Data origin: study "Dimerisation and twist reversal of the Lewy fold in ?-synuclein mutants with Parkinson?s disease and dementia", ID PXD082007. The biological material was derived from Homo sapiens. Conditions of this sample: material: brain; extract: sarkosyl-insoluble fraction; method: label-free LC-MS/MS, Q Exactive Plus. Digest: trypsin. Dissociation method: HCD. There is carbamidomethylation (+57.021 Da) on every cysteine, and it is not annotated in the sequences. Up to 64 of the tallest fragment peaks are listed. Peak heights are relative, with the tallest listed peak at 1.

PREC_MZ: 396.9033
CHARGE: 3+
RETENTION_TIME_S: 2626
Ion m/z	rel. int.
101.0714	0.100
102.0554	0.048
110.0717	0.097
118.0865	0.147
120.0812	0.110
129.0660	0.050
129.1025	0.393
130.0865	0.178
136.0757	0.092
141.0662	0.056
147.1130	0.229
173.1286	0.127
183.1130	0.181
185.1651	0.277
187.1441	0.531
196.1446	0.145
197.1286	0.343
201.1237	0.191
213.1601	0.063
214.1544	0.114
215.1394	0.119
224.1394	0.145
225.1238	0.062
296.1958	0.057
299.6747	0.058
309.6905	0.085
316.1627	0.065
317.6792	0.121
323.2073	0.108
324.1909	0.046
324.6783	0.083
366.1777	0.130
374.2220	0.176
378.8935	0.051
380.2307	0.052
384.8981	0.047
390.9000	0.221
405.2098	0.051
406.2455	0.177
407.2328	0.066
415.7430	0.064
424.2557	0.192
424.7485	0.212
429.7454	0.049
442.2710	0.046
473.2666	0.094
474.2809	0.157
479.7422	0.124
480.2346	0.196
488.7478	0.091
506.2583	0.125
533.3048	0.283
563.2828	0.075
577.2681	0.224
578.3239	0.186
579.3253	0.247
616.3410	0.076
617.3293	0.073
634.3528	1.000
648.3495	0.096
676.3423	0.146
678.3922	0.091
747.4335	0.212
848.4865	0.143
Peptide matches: {"QLVTITTREK": 0.99}
Modifications: none; Formula: C51H93N15O17; Theoretical neutral mass: 1187.6874 Da; Error: +0.6 ppm; Explained intensity: 65%; Bond coverage: 6 of 9; Source protein: ARF GTPase-activating protein GIT1 (GIT1, Q9Y2X7); Protein positions: 750-759; Protein's organism: Homo sapiens; Measured neutral mass: 1187.688 Da; Order not fixed by the main ion series: Q1-L2, T7-E9
Assigned peaks:
ion	m/z
y1	147.1130
y4	533.3048
y5	634.3528
y5++	317.6792
y6	747.4335
y6++	374.2220
y7	848.4865
y7++	424.7485
y8++	474.2809
b4	442.2710
y1-H2O	129.1025
y1-NH3	130.0865
y5-H2O	616.3410
y5-NH3	617.3293
y7-H2O++	415.7430
b2-H2O	224.1394
b2-NH3	225.1238
b3-H2O	323.2073
b3-NH3	324.1909
b4-H2O	424.2557
a1	101.0714
a2	214.1544
precursor-H2O+++	390.9000
internal-VT-CO	173.1286
internal-VT-H2O	183.1130
internal-LV-CO	185.1651
internal-TI-CO	187.1441
internal-TI-H2O	197.1286
internal-VT	201.1237
internal-LV	213.1601
internal-TI	215.1394
imm(E)	102.0554